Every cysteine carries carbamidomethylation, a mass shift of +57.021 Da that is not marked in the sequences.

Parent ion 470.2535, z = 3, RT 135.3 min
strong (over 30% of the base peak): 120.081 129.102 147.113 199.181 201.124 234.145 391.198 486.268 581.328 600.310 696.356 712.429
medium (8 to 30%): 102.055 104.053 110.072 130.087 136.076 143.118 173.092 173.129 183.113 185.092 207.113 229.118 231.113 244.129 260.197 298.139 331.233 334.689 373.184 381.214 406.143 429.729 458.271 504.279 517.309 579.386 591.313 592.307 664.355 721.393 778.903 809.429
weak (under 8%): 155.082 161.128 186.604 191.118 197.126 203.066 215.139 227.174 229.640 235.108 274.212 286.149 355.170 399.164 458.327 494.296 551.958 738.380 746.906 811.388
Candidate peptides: {"RESLNIDSIFSK": "almost certain, 99%"}
Calculated monoisotopic mass: 1407.7358 Da
Error: +2.0 ppm
Share of listed intensity explained: 59%
Bond coverage: 10 of 11
Species: Homo sapiens
Neutral mass: 1407.739 Da
Order not fixed by the main ion series: R1-E2
Fragment assignments:
mz,ion
102.055,imm E
120.081,imm F
129.102,y1-H2O
130.087,y1-NH3
147.113,y1
173.129,internal-SL-CO
183.113,internal-SL-H2O
201.124,internal-SL
203.066,internal-DS
207.113,internal-FS-CO
229.118,internal-ID
234.145,y2
235.108,internal-FS
286.149,b2
355.170,b3-H2O
373.184,b3
381.214,y3
458.271,a4
486.268,b4
494.296,y4
581.328,y5
600.310,b5
696.356,y6
811.388,b7-NH3

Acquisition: The sample comes from Homo sapiens. Recorded for this sample: material: colorectal tissue, microdissected cells (FFPE); clinical group: adenoma. Digested with trypsin. Fragmentation method: HCD.